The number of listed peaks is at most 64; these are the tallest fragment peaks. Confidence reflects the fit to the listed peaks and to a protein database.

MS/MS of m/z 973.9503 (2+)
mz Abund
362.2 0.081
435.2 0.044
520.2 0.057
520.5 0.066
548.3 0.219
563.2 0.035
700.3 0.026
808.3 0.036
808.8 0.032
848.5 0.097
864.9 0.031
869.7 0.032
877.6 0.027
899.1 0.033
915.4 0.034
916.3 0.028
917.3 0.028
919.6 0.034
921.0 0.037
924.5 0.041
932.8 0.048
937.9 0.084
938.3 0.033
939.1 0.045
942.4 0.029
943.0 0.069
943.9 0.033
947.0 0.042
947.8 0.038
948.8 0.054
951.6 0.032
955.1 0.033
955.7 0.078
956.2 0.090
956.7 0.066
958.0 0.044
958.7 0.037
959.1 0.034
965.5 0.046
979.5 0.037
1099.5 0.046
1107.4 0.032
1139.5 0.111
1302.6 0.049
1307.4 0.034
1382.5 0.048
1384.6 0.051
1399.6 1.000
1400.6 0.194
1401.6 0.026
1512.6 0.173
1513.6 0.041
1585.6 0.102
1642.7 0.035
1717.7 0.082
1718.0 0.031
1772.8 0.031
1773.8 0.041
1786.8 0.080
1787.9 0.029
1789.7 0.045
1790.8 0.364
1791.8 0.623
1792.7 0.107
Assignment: (+304.21)-GWPYC(+57.02)MGNNQPYR
Posterior probability: 99%
Alternatives: nothing close
Chemical formula: C80[13C]7H124N22[15N]2O23S2 | Theoretical neutral mass: 1945.8888 Da | Precursor error: -1.4 ppm | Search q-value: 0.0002 | Taxon: Streptomyces formicae
Fragment annotation: 435.2: y3 | 563.2: y4 | 848.5: y7 | 979.5: y8 | 1139.5: y9 | 1302.6: y10 | 1399.6: y11 | 700.3: y11 2+ | 1585.6: y12 | 362.2: b1 | 548.3: b2 | 808.3: b4 | 1099.5: b6 | 1384.6: b9 | 1512.6: b10 | 1772.8: b12 | 1382.5: y11-NH3 | 1400.6: y11 13C | 1513.6: b10 13C | 1773.8: b12 13C

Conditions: Species of origin: Streptomyces formicae. Peptides were produced with trypsin as the protease. Note that the data were acquired on Orbitrap Eclipse with CID fragmentation. Fragment m/z values are accurate only to about 0.5.